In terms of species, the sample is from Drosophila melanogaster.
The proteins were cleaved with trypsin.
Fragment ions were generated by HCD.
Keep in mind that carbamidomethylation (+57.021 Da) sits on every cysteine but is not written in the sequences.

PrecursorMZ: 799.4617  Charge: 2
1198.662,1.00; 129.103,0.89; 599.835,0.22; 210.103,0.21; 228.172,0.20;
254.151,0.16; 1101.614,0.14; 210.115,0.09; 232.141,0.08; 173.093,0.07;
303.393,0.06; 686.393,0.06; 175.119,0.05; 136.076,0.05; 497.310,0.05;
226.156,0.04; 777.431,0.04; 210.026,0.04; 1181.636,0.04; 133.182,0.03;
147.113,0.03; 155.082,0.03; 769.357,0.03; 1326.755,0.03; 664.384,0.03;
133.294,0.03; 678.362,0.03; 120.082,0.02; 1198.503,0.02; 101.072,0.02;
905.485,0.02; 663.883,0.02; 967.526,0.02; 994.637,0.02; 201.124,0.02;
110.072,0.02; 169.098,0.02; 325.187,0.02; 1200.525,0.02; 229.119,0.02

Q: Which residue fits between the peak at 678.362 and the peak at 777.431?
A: Taking the difference yields 99.069, in agreement with valine (V), residue mass 99.068.

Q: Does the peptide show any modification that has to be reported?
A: No modifications to list.

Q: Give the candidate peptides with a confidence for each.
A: ATVKPPVQVFGLEGR (very high, 99%)

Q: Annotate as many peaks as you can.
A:
101.072 Q immonium
120.082 F immonium
155.082 b2-H2O
173.093 b2
175.119 y1
201.124 int(TV)
226.156 int(KP)
228.172 int(VK)
232.141 y2
254.151 b3-H2O
325.187 int(PVQ)
497.310 b5
599.835 y11++
663.883 y12++
664.384 y12++ 13C
678.362 y6
777.431 y7
905.485 y8
1101.614 y10
1181.636 y11-NH3
1198.662 y11
1326.755 y12

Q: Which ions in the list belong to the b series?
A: b2 and b5.

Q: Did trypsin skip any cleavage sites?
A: Zero.

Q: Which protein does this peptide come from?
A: ATP synthase subunit O, mitochondrial (ATPsynO, Q24439), residues 21 to 35.

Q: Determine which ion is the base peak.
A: The peak at m/z 1198.662 is y11: the last 11 residues (PPVQVFGLEGR), charge 1+.